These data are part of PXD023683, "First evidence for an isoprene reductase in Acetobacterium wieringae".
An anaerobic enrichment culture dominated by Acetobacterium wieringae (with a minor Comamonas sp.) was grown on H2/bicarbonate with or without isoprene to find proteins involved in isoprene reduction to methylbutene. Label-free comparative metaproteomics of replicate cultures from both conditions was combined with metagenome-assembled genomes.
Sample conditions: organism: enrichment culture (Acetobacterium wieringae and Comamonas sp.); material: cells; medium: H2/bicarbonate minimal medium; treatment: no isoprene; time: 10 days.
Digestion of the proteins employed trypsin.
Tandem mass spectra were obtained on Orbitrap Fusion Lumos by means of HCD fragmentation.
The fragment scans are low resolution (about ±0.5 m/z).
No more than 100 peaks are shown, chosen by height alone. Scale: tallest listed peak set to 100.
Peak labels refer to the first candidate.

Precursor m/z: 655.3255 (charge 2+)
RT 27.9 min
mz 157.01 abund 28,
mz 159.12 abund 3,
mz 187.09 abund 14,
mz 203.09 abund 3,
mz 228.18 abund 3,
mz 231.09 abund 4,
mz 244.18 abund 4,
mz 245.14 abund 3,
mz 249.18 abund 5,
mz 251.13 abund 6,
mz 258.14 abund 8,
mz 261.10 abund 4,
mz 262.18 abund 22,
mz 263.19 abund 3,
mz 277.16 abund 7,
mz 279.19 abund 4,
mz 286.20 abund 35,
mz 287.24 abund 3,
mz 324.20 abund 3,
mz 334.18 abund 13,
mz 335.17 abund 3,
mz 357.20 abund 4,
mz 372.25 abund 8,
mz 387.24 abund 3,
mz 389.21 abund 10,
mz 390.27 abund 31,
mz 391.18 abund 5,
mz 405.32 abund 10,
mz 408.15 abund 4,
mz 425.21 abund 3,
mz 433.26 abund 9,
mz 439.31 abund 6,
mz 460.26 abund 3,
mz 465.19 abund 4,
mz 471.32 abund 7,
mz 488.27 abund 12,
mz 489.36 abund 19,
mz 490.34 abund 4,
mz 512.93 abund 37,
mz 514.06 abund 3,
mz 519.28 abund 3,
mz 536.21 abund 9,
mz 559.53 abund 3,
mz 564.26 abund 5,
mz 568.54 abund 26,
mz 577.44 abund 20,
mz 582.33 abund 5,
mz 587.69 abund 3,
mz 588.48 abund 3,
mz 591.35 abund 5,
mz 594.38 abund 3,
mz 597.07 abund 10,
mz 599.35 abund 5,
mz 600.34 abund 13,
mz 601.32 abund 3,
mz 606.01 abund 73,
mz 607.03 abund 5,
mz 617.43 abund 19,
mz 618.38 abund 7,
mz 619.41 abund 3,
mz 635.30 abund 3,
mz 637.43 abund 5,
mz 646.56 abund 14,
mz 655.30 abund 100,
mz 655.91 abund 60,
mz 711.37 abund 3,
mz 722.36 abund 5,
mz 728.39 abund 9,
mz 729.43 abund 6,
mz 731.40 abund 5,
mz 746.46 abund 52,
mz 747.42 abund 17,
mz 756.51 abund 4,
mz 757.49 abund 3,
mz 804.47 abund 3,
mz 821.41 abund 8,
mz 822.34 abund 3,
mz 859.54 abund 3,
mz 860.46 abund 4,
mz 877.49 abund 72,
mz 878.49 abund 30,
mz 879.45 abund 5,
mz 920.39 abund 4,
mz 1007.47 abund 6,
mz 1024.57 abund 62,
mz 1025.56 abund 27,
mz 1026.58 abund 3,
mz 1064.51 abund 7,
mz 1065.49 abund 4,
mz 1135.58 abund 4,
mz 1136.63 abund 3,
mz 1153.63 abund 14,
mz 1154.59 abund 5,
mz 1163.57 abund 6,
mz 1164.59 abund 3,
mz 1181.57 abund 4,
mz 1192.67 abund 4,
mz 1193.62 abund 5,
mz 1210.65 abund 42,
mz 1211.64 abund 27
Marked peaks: y2 +DK 262.18; y3 +K 390.27; y4 +V 489.36; y5 +Q 617.43; y6 +E 746.46; y7 +M 877.49; y7(2+) 439.31; y8 +F 1024.57; y8(2+) 512.93; y9 +E 1153.63; y9(2+) 577.44; y10 +G 1210.65; y10(2+) 606.01; b2 +VG 157.01; b3 +E 286.20; b4 +F 433.26; b5 +M 564.26; b7 +EQ 821.41; b8 +V 920.39; b10 +KD 1163.57; y2-H2O 244.18; y3-H2O 372.25; y4-H2O 471.32; y5-H2O 599.35; y5-NH3 600.34; y6-H2O 728.39; y7-H2O 859.54; y7-NH3 860.46; y8-NH3 1007.47; y10-H2O 1192.67; y10-NH3 1193.62; y10-H2O(2+) 597.07; b7-NH3 804.47; a3 258.14; a4 405.32; parent-H2O(2+) 646.56; y3 M+1 391.18; y4 M+1 490.34; y5-NH3 M+1 601.32; y5 M+1 618.38; y6 M+1 747.42; b7 M+1 822.34; y7 M+1 878.49; y8 M+1 1025.56; y9 M+1 1154.59; b10 M+1 1164.59; y10 M+1 1211.64
Plausible peptides: {"VGEFMEQVKDK": "99%"}
Modifications: none; Precursor error: -1.5 ppm; Cleavages seen: 10 of 10; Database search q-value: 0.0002